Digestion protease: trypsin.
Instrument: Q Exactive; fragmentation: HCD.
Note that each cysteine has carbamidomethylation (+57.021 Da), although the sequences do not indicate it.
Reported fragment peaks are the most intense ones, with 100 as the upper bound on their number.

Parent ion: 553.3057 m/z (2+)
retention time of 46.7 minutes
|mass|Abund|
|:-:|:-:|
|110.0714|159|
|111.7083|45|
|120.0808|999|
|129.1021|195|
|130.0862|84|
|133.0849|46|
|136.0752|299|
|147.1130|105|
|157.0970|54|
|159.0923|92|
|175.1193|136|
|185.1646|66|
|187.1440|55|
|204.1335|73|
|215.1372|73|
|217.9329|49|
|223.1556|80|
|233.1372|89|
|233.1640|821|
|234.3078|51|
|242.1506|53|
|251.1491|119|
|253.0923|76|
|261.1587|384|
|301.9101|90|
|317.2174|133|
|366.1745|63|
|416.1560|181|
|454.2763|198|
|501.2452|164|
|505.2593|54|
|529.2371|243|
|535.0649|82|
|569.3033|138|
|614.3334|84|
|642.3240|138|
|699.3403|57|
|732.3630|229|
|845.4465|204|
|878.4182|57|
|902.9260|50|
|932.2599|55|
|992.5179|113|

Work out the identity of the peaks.
110.07 imm(H), 120.08 imm(F), 129.10 y1-H2O, 130.09 y1-NH3, 136.08 imm(Y), 147.11 y1, 204.13 y2, 223.16 int(HL-CO), 233.16 a2, 251.15 int(HL), 253.09 int(DH), 261.16 b2, 317.22 y3, 366.17 int(DHL), 416.16 int(YDH), 454.28 y4, 529.24 int(LYDH), 569.30 y5, 732.36 y6, 845.45 y7, 992.52 y8

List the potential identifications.
LFLYDHLGK 0.99

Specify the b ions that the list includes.
b2.

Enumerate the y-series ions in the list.
y1, y2, y3, y4, y5, y6, y7 and y8.